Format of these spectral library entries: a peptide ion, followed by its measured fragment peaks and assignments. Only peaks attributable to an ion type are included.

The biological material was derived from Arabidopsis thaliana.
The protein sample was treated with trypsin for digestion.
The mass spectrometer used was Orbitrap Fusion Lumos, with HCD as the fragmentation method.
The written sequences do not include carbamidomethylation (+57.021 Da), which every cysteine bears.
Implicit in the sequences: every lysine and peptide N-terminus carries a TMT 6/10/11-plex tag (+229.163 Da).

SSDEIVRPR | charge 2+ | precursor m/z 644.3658
112.087(3) "imm(R-NH3)"
157.109(4) "y1-H2O"
175.119(12) "y1"
230.170(27) "cleaved tag"
255.145(8) "y2-NH3"
272.172(20) "y2"
289.207(4) "a1"
317.203(8) "b1"
404.235(6) "b2"
428.272(4) "y3"
508.782(11) "b7++"
519.261(34) "b3"
527.343(5) "y4"
557.309(8) "b8++"
635.359(41) "prec-H2O++"
635.854(100) "prec-NH3++"
640.425(4) "y5"
648.305(23) "b4"
752.444(6) "y6-NH3"
761.388(20) "b5"
769.466(12) "y6"
860.456(11) "b6"
999.526(5) "b7-NH3"
Certainty: 0.99